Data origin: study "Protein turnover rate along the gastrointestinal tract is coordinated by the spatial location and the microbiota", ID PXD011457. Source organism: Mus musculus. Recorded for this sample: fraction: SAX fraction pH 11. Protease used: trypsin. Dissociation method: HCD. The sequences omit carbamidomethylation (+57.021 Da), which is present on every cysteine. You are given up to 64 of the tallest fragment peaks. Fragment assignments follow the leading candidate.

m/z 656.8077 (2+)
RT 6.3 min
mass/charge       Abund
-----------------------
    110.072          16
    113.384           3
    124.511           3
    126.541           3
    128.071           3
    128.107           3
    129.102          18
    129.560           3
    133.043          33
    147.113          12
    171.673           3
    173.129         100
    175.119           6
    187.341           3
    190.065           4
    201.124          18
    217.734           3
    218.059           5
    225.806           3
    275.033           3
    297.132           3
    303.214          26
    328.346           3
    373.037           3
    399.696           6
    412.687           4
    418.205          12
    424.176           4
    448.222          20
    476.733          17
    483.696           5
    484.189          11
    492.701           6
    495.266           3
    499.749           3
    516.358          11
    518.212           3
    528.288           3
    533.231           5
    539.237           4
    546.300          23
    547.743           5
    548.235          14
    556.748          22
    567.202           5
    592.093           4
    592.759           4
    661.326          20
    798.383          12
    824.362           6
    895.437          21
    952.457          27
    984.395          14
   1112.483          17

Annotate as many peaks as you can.
y1 +K 147.113, y2 +R 303.214, y4 +QD 546.300, y5 +D 661.326, y6 +H 798.383, y6^2+ 399.696, y7 +P 895.437, y7^2+ 448.222, y8 +G 952.457, y8^2+ 476.733, y9 +C 1112.483, y9^2+ 556.748, b2 +SI 201.124, y1-H2O 129.102, y4-H2O 528.288, y9-H2O^2+ 547.743, y9-NH3^2+ 548.235, a2 173.129, int. CG-CO 190.065, int. CG 218.059, imm(H) 110.072, imm(C(cam)) 133.043

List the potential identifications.
SICGPHDQDRK
ID confidence: confident

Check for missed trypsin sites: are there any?
The count is 1, after R10.